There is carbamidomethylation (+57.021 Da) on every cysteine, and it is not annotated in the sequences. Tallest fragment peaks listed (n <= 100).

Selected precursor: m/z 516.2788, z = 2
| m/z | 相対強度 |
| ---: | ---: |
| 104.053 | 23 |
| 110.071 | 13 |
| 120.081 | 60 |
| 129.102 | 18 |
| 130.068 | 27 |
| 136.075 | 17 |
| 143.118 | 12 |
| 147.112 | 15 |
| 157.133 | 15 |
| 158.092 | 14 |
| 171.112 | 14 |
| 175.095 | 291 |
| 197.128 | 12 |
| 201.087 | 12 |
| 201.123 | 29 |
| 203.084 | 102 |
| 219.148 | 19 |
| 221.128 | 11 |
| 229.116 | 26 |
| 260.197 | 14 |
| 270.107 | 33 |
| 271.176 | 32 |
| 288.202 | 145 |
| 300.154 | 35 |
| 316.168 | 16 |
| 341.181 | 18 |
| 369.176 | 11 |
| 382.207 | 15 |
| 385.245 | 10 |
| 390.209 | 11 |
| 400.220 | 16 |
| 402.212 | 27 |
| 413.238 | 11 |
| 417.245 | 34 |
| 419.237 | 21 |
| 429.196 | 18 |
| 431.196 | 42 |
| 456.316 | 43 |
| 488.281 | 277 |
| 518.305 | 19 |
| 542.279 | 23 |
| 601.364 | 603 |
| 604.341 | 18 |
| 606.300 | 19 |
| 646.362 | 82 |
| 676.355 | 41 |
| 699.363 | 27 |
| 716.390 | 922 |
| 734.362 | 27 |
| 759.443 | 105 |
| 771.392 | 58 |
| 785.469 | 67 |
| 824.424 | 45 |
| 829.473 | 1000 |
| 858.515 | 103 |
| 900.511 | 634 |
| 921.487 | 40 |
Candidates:
  MALDIAELR, 0.99
Modified residues: none | Cleavages seen: 7 of 8 | From protein: 3-hydroxyacyl-CoA dehydrogenase (PPAR00522_LOCUS4198, A0A7S0UTE4) | Position in protein: 193-201 | Measured neutral mass: 1030.543 Da
Peak identities: 104.053 [imm. M]; 158.092 [y1-NH3]; 201.087 [int(AE)]; 201.123 [int(LD-CO)]; 203.084 [b2]; 229.116 [int(LD)]; 271.176 [y2-NH3]; 288.202 [y2]; 300.154 [int(ALD)]; 316.168 [b3]; 400.220 [y3-NH3]; 413.238 [int(ALDI)]; 417.245 [y3]; 429.196 [int(DIAE)]; 431.196 [b4]; 488.281 [y4]; 601.364 [y5]; 699.363 [y6-NH3]; 716.390 [y6]; 829.473 [y7]; 900.511 [y8]
Apparently also in the isolation window: AVVIQVPFR, 2+, precursor 514.81. Ions: 171.112 [b2]; 419.237 [y3]; 518.305 [y4]; 646.362 [y5]; 759.443 [y6]; 858.515 [y7]

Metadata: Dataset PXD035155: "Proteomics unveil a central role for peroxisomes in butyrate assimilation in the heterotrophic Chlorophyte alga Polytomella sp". Species sampled: Polytomella sp. SAG 198.80. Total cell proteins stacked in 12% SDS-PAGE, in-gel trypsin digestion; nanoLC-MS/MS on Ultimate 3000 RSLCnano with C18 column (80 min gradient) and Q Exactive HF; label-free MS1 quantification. The enzyme used for digestion was trypsin. Which instrument? Q Exactive HF.